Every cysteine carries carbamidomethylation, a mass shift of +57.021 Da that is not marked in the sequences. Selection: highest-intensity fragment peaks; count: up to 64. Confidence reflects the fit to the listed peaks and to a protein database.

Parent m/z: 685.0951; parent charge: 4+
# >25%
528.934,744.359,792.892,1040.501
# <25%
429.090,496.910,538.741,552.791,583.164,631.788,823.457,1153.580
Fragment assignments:
y13++: 631.79
y15++ +PK: 744.36
y16++ +P: 792.89
y16+++: 528.93
b11: 1040.50
b12 +I: 1153.58
Candidate: IGTHGTSLESGIPPKADGSEGRPSSSGR (about even)
Precursor neutral mass: 2736.351 Da

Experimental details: In terms of species, the sample is from Arabidopsis thaliana. Enzyme used for proteolysis: trypsin. Note that the instrument was Q Exactive.